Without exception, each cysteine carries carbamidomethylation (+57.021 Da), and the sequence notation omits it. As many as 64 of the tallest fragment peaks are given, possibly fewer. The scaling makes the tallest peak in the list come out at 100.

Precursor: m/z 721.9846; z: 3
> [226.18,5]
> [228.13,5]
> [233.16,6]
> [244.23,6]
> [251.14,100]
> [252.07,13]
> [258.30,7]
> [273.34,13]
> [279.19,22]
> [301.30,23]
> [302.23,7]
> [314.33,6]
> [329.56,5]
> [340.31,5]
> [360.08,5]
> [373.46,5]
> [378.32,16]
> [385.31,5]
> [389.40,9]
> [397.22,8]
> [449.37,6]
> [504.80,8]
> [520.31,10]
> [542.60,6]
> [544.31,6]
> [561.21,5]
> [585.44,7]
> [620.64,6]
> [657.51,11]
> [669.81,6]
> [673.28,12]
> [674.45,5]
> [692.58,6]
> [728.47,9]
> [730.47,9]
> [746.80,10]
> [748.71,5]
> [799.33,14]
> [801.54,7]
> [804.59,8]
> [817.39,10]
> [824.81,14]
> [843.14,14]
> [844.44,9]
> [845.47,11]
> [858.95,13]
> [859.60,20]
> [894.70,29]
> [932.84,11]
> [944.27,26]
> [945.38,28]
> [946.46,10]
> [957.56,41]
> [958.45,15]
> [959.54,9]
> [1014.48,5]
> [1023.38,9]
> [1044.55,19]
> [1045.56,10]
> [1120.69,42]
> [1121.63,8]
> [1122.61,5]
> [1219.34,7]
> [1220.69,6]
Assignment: HYNEEGSQVYNDAHMLEK
Est. probability: 99%
Next best: none in contention
PTMs: none
Molecular formula: C92H134N26O33S
Error: -0.4 ppm
Share of listed intensity explained: 39%
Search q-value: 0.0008
Protein: Protein polybromo-1 (PBRM1, Q90941)
Position in protein: 597-614
Protein's organism: Gallus gallus
Fragment annotation: 1120.69 is y9, 957.56 is y8, 945.38 is b8 or b16(2+), 301.30 is b2, 1044.55 is b9, 958.45 is y8 M+1, 799.33 is b7-18, 673.28 is b5, 932.84 is y16(2+), 657.51 is y5, 1045.56 is b9 M+1, 520.31 is y4, 817.39 is b7, 746.80 is y13(2+), 389.40 is y3, 728.47 is y6, 730.47 is b6, 1121.63 is y9 M+1, 397.22 is b3-18, 258.30 is y2-18, 544.31 is b4

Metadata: The sample under study is from Gallus gallus. Proteins were subjected to digestion with trypsin. Instrument: LTQ Orbitrap Velos. Fragment tolerance: 0.5 m/z.